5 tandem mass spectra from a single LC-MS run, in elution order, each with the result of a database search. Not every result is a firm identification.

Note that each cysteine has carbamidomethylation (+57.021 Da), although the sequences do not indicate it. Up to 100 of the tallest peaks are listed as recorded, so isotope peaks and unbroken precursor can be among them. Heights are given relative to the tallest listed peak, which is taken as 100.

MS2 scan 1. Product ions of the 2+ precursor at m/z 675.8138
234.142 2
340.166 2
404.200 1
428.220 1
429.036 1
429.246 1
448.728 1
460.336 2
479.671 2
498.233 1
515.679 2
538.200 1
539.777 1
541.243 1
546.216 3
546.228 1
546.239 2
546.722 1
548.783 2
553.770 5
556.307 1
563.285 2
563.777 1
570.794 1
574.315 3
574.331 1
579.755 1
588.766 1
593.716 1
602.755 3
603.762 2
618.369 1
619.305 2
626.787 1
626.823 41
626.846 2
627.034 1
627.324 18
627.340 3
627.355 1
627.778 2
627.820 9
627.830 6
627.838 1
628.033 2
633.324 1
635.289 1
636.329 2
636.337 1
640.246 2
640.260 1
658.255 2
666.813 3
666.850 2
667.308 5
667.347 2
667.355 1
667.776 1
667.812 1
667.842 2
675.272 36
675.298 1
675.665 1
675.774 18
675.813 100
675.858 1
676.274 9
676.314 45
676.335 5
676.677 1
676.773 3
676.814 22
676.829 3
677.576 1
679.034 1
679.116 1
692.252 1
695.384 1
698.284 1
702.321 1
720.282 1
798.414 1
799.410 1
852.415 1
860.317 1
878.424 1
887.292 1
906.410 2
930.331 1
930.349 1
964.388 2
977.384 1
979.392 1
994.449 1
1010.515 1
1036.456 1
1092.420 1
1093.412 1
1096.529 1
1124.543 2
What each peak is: 340.17 b7-H3PO4++ | 404.20 b8-H3PO4++ | 546.22 b10++ | 546.72 b10++ iso1 | 548.78 y11-H3PO4++ | 553.77 b11-H3PO4++ | 556.31 y5-H2O | 574.32 y5 | 588.77 y11-H2O++ | 602.76 b11++ | 626.82 parent-H3PO4++ | 627.32 parent-H3PO4++ iso1 | 640.25 b6 | 666.81 parent-H2O++ | 667.31 parent-NH3++ | 675.81 parent++ | 676.31 parent++ iso1 | 798.41 y7 | 799.41 y7 iso1 | 852.42 y8-NH3 | 878.42 b9-H3PO4 | 1036.46 y9 | 1096.53 y11-H3PO4
Proposed peptide: RSAS[Phospho]ASHQADIK
Conf.: 80%
Alternatives: RSASAS[Phospho]HQADIK, 15%; RS[Phospho]ASASHQADIK, 5%
Source protein: Delta(14)-sterol reductase LBR (LBR, Q14739) | Location: 96-107 | Species: Homo sapiens

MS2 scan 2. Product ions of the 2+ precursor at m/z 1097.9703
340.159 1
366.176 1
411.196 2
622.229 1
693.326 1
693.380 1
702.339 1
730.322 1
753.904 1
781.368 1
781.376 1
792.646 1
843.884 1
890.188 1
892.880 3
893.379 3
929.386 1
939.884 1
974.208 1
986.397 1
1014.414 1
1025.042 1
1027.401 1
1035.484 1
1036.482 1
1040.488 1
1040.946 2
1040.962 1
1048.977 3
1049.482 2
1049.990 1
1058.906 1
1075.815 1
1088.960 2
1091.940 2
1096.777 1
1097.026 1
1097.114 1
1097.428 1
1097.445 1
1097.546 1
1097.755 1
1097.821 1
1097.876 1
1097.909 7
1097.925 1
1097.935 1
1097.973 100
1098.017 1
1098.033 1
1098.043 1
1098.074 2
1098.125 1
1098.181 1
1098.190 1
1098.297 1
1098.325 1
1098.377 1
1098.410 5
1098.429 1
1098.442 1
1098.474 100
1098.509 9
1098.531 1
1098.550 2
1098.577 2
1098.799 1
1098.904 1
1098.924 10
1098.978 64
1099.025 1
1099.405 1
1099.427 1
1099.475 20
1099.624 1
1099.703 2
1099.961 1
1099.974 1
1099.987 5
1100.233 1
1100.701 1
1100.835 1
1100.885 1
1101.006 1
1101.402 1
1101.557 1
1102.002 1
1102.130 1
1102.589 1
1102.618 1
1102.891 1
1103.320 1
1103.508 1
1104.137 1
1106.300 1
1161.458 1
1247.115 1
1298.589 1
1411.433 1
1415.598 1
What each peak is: 340.16 b5 | 411.20 b6 | 693.33 b10 | 843.88 y20-H3PO4++ | 892.88 y20++ | 893.38 y20++ iso1 | 986.40 y10 | 1035.48 b14 | 1036.48 b14 iso1 | 1040.95 y24++ | 1048.98 parent-H3PO4++ | 1049.48 parent-H3PO4++ iso1 | 1049.99 parent-H3PO4++ iso2 | 1088.96 parent-H2O++ | 1097.97 parent++ | 1415.60 y15
Proposed peptide: GGPGAAPGGASPASSSSAASS[Phospho]PSSGR
Conf.: 40%
Alternatives: GGPGAAPGGASPASSSSAAS[Phospho]SPSSGR, 15%; GGPGAAPGGASPASSSSAASSPS[Phospho]SGR, 15%; GGPGAAPGGASPASSSSAASSPSS[Phospho]GR, 15%
Source protein: Krueppel-like factor 16 (KLF16, Q9BXK1) | Location: 89-114 | Species: Homo sapiens

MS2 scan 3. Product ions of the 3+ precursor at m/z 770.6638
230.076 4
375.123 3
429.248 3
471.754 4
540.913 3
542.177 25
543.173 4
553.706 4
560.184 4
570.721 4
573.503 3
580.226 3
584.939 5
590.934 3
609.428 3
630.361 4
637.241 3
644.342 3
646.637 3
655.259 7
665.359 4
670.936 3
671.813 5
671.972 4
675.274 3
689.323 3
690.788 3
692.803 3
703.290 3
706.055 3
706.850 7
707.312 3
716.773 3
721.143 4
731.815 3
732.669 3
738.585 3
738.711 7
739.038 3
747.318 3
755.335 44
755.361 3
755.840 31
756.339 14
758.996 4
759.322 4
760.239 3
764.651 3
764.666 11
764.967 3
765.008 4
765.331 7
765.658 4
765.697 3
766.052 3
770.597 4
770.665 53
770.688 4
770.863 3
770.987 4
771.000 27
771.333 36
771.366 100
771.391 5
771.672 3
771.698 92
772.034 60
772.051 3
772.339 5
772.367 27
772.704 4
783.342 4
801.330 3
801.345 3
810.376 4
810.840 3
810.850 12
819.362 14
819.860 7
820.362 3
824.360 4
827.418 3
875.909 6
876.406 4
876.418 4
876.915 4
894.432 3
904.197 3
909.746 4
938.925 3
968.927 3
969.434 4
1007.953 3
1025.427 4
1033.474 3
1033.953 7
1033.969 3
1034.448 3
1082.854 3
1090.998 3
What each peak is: 542.18 b5-H2O | 560.18 b5 | 630.36 y5 | 655.26 b6-H2O | 755.34 y12++ | 755.84 y12++ iso1 | 756.34 y12++ iso2 | 764.67 parent-H2O+++ | 770.67 parent+++ | 801.33 b7 | 810.85 y13-NH3++ | 819.36 y13++ | 819.86 y13++ iso1 | 820.36 y13++ iso2 | 875.91 y14++ | 876.41 y14++ iso1 | 876.42 y14++ iso1 | 876.92 y14++ iso2 | 968.93 y16++ | 969.43 y16++ iso1
Proposed peptide: EDEGEIQPENKEDS[Phospho]IENVR
Conf.: 90%
PTMs: phosphorylation on S14 | Molecular formula: C90H145N26O43P | Calculated mass: 2308.9696 Da | Precursor error: -0.0 ppm | Intensity explained: 30% | Source protein: Shootin-1 (SHTN1, A0MZ66) | Location: 606-624 | Species: Homo sapiens | Stretches of unproven order: E1-E3, G4-E5, P8-S14, I15-R19

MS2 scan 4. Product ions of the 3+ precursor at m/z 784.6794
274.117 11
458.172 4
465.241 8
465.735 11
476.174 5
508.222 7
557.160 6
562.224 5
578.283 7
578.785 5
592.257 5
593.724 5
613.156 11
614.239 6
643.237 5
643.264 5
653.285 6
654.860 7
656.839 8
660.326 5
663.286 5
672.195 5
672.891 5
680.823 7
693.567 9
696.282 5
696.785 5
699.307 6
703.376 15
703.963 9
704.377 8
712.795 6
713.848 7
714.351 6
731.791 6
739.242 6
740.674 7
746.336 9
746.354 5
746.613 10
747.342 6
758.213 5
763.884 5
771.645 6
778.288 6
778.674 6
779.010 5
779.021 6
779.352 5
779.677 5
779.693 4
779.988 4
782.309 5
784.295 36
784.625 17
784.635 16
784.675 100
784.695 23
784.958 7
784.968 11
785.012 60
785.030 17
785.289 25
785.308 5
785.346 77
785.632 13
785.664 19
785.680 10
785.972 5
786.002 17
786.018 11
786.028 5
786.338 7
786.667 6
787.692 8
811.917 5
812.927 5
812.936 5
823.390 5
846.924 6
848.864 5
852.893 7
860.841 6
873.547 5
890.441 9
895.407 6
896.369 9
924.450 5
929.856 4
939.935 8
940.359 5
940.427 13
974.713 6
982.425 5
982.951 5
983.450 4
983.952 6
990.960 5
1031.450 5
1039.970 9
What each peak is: 274.12 b2 | 458.17 b4-H2O | 465.24 y9++ | 476.17 b4 | 578.28 y11++ | 578.79 y11++ iso1 | 663.29 b12-H3PO4++ | 703.38 y7 | 704.38 y7 iso1 | 713.85 y13++ | 714.35 y13++ iso1 | 778.67 parent-H2O+++ | 779.01 parent-H2O+++ iso1 | 784.68 parent+++ | 811.92 y15++ | 860.84 b15++ | 895.41 y16++ | 896.37 b16++ | 982.43 y18++ | 990.96 y19-H3PO4++ | 1031.45 y19-NH3++ | 1039.97 y19++
Proposed peptide: SWDSSS[Phospho]PVDRPEPEAASPTTR
Conf.: 95%
PTMs: phosphorylation on S6 | Molecular formula: C95H147N28O40P | Calculated mass: 2351.0067 Da | Precursor error: +4.1 ppm | Intensity explained: 24% | Source protein: Zinc finger C3HC-type protein 1 (ZC3HC1, Q86WB0) | Location: 354-374 | Species: Homo sapiens | Stretches of unproven order: S1-W2, P7-V8, D9-R10, P11-E12, P13-E14, S17-R21

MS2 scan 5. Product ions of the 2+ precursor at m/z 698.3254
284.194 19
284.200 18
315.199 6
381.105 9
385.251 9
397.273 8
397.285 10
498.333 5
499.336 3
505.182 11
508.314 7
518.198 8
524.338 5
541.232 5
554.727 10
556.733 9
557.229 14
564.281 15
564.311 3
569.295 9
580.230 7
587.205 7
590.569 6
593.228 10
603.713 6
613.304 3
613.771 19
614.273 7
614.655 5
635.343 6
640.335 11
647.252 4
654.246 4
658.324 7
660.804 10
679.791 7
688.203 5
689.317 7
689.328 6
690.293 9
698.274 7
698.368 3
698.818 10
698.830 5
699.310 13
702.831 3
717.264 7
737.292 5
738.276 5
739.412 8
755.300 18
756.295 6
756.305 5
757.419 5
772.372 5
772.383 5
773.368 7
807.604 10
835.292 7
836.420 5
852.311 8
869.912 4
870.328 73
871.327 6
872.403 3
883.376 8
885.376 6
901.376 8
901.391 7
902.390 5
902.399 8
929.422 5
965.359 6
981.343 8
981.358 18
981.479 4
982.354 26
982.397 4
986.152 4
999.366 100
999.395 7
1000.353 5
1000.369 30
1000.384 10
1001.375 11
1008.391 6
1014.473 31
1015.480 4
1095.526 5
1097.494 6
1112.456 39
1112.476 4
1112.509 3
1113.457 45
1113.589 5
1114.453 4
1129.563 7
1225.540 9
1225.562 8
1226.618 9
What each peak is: 284.19 b3 | 315.20 y3 | 397.29 b4 | 508.31 b5-H2O | 556.73 y10++ | 564.28 y11-H3PO4++ | 593.23 y5-H2O | 660.80 y12-H2O++ | 689.32 parent-H2O++ | 737.29 y7-H2O | 738.28 y7-NH3 | 755.30 y7 | 756.31 y7 iso1 | 852.31 y8-H2O | 870.33 y8 | 871.33 y8 iso1 | 901.39 y9-H3PO4 | 902.39 y9-H3PO4 iso1 | 981.36 y9-H2O | 982.35 y9-NH3 | 999.37 y9 | 1000.37 y9 iso1 | 1001.38 y9 iso2 | 1014.47 y10-H3PO4 | 1015.48 y10-H3PO4 iso1 | 1112.46 y10 | 1113.46 y10 iso1 | 1114.45 y10 iso2 | 1225.54 y11
Proposed peptide: GILLEDGSES[Phospho]PAK
Conf.: 90%
Alternatives: GILLEDGS[Phospho]ESPAK, 5%
PTMs: phosphorylation on S10 | Molecular formula: C56H95N14O25P | Calculated mass: 1394.6330 Da | Precursor error: +2.3 ppm | Intensity explained: 53% | Source protein: Retinoblastoma-like protein 2 (RBL2, Q08999) | Location: 1103-1115 | Species: Homo sapiens | Stretches of unproven order: G1-I2, G7-S10, P11-K13

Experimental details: Sample source (organism): Homo sapiens. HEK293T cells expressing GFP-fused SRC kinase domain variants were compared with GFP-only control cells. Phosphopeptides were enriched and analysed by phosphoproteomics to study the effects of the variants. The sample: strain: HEK293T; material: cell lysate; extract: TiO2 phosphopeptide enrichment. The peptides result from digestion with trypsin.